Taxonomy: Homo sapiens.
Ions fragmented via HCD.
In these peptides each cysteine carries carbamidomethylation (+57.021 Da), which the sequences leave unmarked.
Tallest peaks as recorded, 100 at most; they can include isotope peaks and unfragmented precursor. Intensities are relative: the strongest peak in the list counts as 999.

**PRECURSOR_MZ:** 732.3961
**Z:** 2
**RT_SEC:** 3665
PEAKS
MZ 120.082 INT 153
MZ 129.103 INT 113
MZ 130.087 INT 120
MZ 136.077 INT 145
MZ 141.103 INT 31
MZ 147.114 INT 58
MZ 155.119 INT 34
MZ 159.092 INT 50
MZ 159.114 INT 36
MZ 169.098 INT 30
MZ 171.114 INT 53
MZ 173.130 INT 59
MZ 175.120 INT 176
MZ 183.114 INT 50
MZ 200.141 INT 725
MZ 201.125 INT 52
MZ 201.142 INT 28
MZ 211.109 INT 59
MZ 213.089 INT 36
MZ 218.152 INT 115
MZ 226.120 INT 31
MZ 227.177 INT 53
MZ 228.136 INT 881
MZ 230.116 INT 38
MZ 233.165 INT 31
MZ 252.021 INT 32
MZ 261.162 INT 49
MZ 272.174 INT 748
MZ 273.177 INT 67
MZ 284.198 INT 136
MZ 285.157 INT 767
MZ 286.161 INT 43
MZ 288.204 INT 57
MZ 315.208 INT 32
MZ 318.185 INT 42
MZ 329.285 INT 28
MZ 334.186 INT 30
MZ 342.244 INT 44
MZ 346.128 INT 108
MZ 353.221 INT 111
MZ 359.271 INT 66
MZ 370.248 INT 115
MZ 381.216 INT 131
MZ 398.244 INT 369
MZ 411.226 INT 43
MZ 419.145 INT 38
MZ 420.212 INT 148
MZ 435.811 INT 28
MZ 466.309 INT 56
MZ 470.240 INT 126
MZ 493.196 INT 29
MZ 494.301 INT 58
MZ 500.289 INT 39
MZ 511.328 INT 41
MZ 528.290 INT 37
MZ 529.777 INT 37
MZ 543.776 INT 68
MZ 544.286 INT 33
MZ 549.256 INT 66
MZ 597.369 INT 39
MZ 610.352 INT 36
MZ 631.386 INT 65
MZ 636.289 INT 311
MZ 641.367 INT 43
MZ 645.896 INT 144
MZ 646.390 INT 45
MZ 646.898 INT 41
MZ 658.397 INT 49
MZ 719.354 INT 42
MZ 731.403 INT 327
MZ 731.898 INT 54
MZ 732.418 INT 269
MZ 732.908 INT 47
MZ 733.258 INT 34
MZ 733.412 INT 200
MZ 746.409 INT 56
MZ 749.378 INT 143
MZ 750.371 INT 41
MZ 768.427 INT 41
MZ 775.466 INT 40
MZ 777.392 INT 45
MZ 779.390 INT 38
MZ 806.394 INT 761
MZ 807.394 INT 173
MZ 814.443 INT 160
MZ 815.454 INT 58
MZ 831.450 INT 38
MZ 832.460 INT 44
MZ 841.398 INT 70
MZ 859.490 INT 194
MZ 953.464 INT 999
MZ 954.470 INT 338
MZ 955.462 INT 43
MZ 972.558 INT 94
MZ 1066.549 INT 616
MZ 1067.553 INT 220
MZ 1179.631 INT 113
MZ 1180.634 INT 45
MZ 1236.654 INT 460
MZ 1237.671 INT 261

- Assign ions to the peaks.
  y(1) +K 147.114
y(2) +A 218.152
y(4) +SD 420.212
y(5) +E 549.256
y(6) +S 636.289
y(7) +L 749.378
y(8) +G 806.394
y(9) +F 953.464
y(10) +L 1066.549
y(11) +L 1179.631
y(12) +G 1236.654
b(2) +NL 228.136
b(3) +G 285.157
b(4) +L 398.244
b(5) +L 511.328
b(6) +F 658.397
y(1)-H2O 129.103
y(1)-NH3 130.087
y(2)-NH3 201.125
b(2)-NH3 211.109
b(4)-NH3 381.216
b(5)-NH3 494.301
b(6)-NH3 641.367
a(2) 200.141
a(4) 370.248
internal LG 171.114
internal LL 227.177
internal LF-CO 233.165
internal LF 261.162
internal LGL 284.198
internal LFG 318.185
internal SESD 419.145
immonium F 120.082
a(2) M+1 201.142
b(3) M+1 286.161
y(8) M+1 807.394
y(9) M+1 954.470
y(10) M+1 1067.553
y(11) M+1 1180.634

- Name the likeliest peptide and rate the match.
  #1 NLGLLFGLSESDAK - very strong

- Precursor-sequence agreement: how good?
  The calculated m/z is 732.3907, so the error is +7.4 ppm.

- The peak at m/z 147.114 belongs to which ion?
  The signal at m/z 147.114 is annotated y(1): the last residue (K), charge 1+.

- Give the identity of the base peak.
  The peak at m/z 953.464 is the ion y(9), which here means the last 9 residues (FGLSESDAK), charge 1+.